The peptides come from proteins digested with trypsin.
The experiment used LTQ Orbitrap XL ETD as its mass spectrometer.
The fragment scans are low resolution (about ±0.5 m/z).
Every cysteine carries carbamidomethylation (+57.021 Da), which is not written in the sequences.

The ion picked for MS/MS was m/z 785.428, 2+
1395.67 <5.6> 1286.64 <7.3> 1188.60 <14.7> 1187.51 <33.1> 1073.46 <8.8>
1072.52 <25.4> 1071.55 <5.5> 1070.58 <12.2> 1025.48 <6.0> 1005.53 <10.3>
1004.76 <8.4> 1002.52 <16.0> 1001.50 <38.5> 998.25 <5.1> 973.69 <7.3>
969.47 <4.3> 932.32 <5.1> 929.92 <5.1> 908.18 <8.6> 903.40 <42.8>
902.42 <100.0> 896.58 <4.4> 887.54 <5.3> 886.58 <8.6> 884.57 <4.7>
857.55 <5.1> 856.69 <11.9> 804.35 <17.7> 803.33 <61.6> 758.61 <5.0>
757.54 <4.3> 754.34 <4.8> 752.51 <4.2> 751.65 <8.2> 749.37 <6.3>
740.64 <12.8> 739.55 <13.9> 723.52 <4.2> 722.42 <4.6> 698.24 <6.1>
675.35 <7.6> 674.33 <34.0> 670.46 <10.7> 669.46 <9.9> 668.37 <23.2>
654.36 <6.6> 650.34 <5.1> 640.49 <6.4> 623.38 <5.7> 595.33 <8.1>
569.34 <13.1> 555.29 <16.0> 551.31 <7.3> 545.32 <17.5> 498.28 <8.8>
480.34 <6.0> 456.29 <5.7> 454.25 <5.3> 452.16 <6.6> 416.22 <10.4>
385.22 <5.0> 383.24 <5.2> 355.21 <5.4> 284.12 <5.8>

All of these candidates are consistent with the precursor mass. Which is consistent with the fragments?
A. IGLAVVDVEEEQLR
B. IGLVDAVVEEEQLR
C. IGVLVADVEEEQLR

Which one? B, IGLVDAVVEEEQLR.

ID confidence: confident
Ion assignments:
284.12 b3
355.21 a4
383.24 b4
416.22 y3
480.34 b5-H2O
498.28 b5
545.32 y4
551.31 b6-H2O
569.34 b6
650.34 b7-H2O
668.37 b7
669.46 b7 iso1
674.33 y5
675.35 y5 iso1
749.37 b8-H2O
803.33 y6
804.35 y6 iso1
884.57 y7-H2O
896.58 b9
902.42 y7
903.40 y7 iso1
1001.50 y8
1002.52 y8 iso1
1025.48 b10
1072.52 y9
1073.46 y9 iso1
1187.51 y10
1188.60 y10 iso1
1286.64 y11
1395.67 b13